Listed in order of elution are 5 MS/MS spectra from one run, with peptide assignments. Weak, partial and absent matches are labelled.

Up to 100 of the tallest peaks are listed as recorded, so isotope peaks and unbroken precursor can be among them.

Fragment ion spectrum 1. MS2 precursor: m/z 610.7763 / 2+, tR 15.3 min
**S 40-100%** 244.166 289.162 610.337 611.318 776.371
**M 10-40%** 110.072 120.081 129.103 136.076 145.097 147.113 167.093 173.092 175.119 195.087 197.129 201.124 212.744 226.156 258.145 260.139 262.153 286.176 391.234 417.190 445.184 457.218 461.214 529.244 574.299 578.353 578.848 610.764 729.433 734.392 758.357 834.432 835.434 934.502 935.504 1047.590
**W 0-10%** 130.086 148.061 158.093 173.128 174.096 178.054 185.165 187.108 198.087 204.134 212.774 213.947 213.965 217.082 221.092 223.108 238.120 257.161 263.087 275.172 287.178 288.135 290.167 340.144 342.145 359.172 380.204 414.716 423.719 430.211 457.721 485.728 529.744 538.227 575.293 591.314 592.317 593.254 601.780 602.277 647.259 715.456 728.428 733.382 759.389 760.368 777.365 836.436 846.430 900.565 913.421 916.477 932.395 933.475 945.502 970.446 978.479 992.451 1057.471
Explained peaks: 175.119 [y1 +R], 289.162 [y2 +N], 461.214 [y4 +GD], 574.299 [y5 +L], 776.371 [y6 +W(+15.99)], 913.421 [y7 +H], 457.218 [y7(2+)], 970.446 [y8 +G], 485.728 [y8(2+)], 1057.471 [y9 +S], 529.244 [y9(2+)], 445.184 [b4], 647.259 [b5 +W(+15.99)], 932.395 [b8 +LGD], 158.093 [y1-NH3], 758.357 [y6-H2O], 223.108 [a2], 417.190 [a4], 601.780 [precursor-H2O(2+)], 110.072 [imm. H], 136.076 [imm. Y], 290.167 [y2 isotope], 457.721 [y7(2+) isotope], 529.744 [y9(2+) isotope]
Proposed sequence: YSGHW(+15.99)LGDNR
Estimated probability: 75%
Close rivals: other - 25%

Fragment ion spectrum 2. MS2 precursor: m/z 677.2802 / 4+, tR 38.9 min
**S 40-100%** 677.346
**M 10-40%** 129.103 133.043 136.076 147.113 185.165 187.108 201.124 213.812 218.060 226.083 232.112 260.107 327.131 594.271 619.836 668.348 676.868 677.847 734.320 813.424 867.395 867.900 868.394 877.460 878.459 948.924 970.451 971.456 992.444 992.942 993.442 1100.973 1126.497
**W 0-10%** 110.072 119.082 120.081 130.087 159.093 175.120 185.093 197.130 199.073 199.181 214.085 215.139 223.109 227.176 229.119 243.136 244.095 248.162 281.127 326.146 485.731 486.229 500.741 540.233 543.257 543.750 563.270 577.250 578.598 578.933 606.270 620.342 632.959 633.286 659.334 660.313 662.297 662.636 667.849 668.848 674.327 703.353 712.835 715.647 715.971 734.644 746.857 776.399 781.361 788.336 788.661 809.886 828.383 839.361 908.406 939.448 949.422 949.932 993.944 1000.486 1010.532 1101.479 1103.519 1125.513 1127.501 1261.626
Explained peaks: 147.113 [y1 +K], 248.162 [y2 +T], 970.451 [y8], 485.731 [y8(2+)], 1261.626 [y10 +YK], 712.835 [y11(2+) +Y], 781.361 [y12(2+) +H], 809.886 [y13(2+) +G], 867.395 [y14(2+) +N(+0.98)], 578.598 [y14(3+)], 948.924 [y15(2+) +Y], 632.959 [y15(3+)], 992.444 [y16(2+) +S], 1100.973 [y18(2+) +GC(+57.02)], 734.320 [y18(3+)], 244.095 [b2 +EN], 129.103 [y1-H2O], 130.087 [y1-NH3], 226.083 [b2-H2O], 327.131 [b3-H2O], 110.072 [imm. H], 120.081 [imm. F], 133.043 [imm. C(cam)], 136.076 [imm. Y], 486.229 [y8(2+) isotope], 578.933 [y14(3+) isotope], 867.900 [y14(2+) isotope], 868.394 [y14(2+) 2nd isotope], 949.422 [y15(2+) isotope], 949.932 [y15(2+) 2nd isotope], 971.456 [y8 isotope], 992.942 [y16(2+) isotope], 993.442 [y16(2+) 2nd isotope], 993.944 [y16(2+) 3rd isotope], 1101.479 [y18(2+) isotope]
Proposed sequence: ENTC(+57.02)GC(+57.02)SYN(+0.98)GHYYKPGEEFYTK selected as M+1
Estimated probability: 90%
Taxon: Danio rerio

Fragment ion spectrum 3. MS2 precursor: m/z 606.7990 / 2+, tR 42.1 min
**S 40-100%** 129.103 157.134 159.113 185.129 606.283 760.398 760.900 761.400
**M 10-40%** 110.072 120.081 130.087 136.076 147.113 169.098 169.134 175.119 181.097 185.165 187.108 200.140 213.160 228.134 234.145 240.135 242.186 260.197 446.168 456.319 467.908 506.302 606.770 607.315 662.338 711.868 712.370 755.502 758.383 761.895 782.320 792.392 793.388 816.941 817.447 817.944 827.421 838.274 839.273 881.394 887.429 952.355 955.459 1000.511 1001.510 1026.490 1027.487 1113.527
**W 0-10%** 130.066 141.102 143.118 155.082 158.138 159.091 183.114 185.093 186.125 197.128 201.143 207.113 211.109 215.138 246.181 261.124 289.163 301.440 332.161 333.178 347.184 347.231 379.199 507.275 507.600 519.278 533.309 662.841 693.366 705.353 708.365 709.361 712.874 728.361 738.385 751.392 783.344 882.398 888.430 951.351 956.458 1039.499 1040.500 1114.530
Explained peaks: 147.113 [y1 +K], 234.145 [y2 +S], 347.231 [y3 +I], 533.309 [y4 +W], 705.353 [y5 +D(+57.02)], 792.392 [y6 +S], 955.459 [y7 +Y], 1026.490 [y8 +A], 1113.527 [y9 +S], 187.108 [b2 +VS], 129.103 [y1-H2O], 130.087 [y1-NH3], 169.098 [b2-H2O], 240.135 [b3-H2O], 159.113 [a2], 446.168 [SD(+57.02)W internal], 136.076 [imm. Y], 159.091 [imm. W], 956.458 [y7 isotope], 1027.487 [y8 isotope], 1114.530 [y9 isotope]
Proposed sequence: VSAYSD(+57.02)WISK
Estimated probability: 90%
Taxon: Danio rerio

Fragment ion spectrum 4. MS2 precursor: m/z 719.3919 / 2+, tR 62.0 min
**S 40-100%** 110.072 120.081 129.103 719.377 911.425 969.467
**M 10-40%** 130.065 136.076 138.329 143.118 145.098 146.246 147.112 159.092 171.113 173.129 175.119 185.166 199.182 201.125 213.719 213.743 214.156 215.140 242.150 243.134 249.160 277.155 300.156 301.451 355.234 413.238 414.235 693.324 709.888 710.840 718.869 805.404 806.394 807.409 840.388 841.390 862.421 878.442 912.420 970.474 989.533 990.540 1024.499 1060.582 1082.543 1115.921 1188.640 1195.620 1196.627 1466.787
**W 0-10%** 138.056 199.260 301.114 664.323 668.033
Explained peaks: 175.119 [y1 +R], 693.324 [y6], 806.394 [y7 +L], 969.467 [y8 +Y], 1082.543 [y9 +L], 1195.620 [y10 +L], 242.150 [b2 +QL], 355.234 [b3 +L], 214.156 [a2], 709.888 [precursor-H2O(2+)], 136.076 [imm. Y], 970.474 [y8 isotope], 1196.627 [y10 isotope]
Proposed sequence: QLLLYLTSNSER selected as M+1
Estimated probability: 99%
Taxon: Danio rerio

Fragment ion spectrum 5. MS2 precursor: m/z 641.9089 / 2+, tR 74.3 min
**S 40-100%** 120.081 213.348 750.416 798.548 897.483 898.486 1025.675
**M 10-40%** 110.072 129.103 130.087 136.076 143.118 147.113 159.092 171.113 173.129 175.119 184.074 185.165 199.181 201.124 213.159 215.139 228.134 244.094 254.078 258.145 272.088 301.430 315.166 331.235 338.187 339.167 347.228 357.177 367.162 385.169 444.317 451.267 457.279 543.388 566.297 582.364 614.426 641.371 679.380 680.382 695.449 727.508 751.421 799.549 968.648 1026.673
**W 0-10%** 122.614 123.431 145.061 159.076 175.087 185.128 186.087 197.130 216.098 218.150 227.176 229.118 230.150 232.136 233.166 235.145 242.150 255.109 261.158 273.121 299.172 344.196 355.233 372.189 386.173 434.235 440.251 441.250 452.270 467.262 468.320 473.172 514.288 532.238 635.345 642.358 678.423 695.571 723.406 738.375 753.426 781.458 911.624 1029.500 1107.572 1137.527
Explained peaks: 147.113 [y1 +K], 218.150 [y2 +A], 331.235 [y3 +L], 444.317 [y4 +L], 543.388 [y5 +V], 614.426 [y6 +A], 727.508 [y7 +I], 798.548 [y8 +A], 911.624 [y9 +L], 968.648 [y10 +G], 1025.675 [y11 +G], 145.061 [b2 +SG], 258.145 [b3 +I], 315.166 [b4 +G], 372.189 [b5 +G], 129.103 [y1-H2O], 130.087 [y1-NH3], 201.124 [y2-NH3], 467.262 [b6-H2O], 230.150 [a3], 344.196 [a5], 228.134 [GIG internal], 242.150 [GLA internal], 299.172 [GGLA internal], 355.233 [GLAI internal], 799.549 [y8 isotope], 1026.673 [y11 isotope]
Proposed sequence: SGIGGLAIAVLLAK
Estimated probability: 99%

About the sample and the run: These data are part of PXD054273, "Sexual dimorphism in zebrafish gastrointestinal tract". The sample was prepared from Danio rerio. Cleavage enzyme: trypsin. The instrument in this experiment was Q Exactive HF; ions were fragmented by HCD.